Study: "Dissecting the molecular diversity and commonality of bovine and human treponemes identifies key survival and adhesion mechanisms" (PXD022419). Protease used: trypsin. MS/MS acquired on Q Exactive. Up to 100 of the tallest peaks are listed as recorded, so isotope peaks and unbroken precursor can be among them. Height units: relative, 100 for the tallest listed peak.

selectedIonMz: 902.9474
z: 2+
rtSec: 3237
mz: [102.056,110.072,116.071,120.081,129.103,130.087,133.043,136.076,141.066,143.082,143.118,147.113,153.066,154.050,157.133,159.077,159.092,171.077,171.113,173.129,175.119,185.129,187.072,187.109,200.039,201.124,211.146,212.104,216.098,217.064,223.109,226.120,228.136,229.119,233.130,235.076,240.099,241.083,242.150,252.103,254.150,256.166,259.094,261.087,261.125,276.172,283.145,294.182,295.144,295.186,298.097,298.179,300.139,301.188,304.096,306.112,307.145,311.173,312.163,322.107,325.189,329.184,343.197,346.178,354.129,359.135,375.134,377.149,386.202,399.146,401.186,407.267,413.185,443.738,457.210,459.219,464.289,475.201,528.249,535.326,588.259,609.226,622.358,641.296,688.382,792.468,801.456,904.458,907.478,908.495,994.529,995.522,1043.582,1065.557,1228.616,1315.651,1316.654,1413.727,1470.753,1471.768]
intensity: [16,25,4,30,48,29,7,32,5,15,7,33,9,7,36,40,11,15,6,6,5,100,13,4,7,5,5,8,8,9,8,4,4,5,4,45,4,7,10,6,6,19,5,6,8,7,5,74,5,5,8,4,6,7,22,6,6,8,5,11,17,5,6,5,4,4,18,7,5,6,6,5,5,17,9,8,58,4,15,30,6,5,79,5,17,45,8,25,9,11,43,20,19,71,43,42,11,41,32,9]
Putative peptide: LAASM(ox)SYASDGISAGIFK
Confidence in the match: 99%
Could also be: -
Modifications: oxidation on M5 | Chemical formula: C79H125N19O27S | Calculated mass: 1803.8713 Da | Share of listed intensity explained: 65% | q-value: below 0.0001 | From protein: M18 family aminopeptidase (HMPREF9195_01583, A0AA87NQY1) | Position in protein: 348-365 | Measured neutral mass: 1803.880 Da
Peak labels:
m/z 120.081: imm. F
m/z 129.103: y1-H2O
m/z 130.087: y1-NH3
m/z 136.076: imm. Y
m/z 141.066: internal AS-H2O
m/z 143.082: internal AA
m/z 143.118: internal GI-CO
m/z 147.113: y1
m/z 157.133: a2
m/z 159.077: internal AS
m/z 171.113: internal GI
m/z 173.129: internal IS-CO
m/z 185.129: b2
m/z 201.124: internal IS
m/z 216.098: internal SAG
m/z 217.064: internal SM(ox)-H2O
m/z 235.076: internal SM(ox)
m/z 242.150: internal AGI
m/z 256.166: b3
m/z 276.172: y2-H2O
m/z 294.182: y2
m/z 295.186: y2 M+1
m/z 304.096: internal SM(ox)S-H2O
m/z 306.112: internal ASM(ox)
m/z 322.107: internal SM(ox)S
m/z 325.189: b4-H2O
m/z 329.184: internal GISA
m/z 343.197: b4
m/z 377.149: internal AASM(ox)
m/z 407.267: y3
m/z 464.289: y4
m/z 535.326: y5
m/z 622.358: y6
m/z 792.468: y8
m/z 994.529: y10
m/z 1065.557: y11
m/z 1228.616: y12
m/z 1315.651: y13
m/z 1316.654: y13 M+1